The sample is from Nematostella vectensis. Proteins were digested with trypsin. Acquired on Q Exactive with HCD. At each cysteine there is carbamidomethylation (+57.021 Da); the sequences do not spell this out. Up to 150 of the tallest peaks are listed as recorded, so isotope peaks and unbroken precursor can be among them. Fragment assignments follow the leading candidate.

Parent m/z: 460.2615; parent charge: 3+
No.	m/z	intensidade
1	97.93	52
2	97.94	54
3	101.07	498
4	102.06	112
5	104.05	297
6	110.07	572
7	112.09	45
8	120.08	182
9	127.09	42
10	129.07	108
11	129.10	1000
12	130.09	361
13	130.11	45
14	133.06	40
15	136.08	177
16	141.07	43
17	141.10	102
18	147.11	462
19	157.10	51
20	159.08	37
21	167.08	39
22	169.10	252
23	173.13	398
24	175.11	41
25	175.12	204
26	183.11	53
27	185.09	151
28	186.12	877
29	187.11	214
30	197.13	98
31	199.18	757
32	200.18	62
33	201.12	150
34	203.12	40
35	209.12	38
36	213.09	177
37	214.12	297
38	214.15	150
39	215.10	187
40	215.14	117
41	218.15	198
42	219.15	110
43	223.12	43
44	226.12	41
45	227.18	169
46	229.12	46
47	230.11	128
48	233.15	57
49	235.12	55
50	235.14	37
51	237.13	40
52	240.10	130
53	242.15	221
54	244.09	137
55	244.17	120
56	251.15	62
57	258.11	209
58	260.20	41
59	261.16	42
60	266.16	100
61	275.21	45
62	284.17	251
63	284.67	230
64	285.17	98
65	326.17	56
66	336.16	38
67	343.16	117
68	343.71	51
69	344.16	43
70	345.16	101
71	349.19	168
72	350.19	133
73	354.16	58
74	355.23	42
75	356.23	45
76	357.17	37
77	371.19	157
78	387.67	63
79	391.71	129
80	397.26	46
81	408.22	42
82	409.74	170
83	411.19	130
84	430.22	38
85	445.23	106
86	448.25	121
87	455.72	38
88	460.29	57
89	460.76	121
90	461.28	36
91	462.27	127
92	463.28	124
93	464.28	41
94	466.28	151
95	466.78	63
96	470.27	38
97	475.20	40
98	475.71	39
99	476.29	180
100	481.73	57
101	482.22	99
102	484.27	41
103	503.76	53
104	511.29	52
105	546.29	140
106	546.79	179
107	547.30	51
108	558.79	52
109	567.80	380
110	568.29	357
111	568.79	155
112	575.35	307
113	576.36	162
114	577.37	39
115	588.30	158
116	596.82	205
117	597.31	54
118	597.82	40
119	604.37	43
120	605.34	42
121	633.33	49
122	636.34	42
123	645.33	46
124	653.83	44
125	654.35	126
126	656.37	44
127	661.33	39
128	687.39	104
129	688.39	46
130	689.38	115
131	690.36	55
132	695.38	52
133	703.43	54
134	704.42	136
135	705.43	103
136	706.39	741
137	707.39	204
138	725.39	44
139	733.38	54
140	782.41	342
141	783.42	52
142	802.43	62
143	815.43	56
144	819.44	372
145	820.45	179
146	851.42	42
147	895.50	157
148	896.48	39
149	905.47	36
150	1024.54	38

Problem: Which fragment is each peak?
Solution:
m/z 147.11: y1 +K
m/z 284.17: y2 +H
m/z 397.26: y3 +I
m/z 654.35: y5 +EQ
m/z 725.39: y6 +A
m/z 782.41: y7 +G
m/z 391.71: y7++
m/z 895.50: y8 +L
m/z 448.25: y8++
m/z 1024.54: y9 +E
m/z 227.18: b2 +II
m/z 355.23: b3 +Q
m/z 484.27: b4 +E
m/z 129.10: y1-H2O
m/z 130.09: y1-NH3
m/z 266.16: y2-H2O
m/z 636.34: y5-H2O
m/z 503.76: y9-H2O++
m/z 567.80: y10-H2O++
m/z 568.29: y10-NH3++
m/z 199.18: a2
m/z 240.10: internal GAE-H2O
m/z 242.15: internal LGA
m/z 258.11: internal GAE
m/z 371.19: internal IQE
m/z 101.07: imm. Q
m/z 102.06: imm. E
m/z 110.07: imm. H
m/z 130.11: y1-H2O isotope
m/z 200.18: a2 isotope
m/z 285.17: y2 isotope
m/z 568.79: y10-NH3++ isotope
m/z 783.42: y7 isotope

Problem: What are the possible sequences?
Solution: IIQELGAEQIHK - confident, 99%
Probably mixed in: VDQIIMAK (2+, m/z 459.26): b2 215.10, y2 218.15, b3 343.16, y3 349.19, y4 462.27, y5 575.35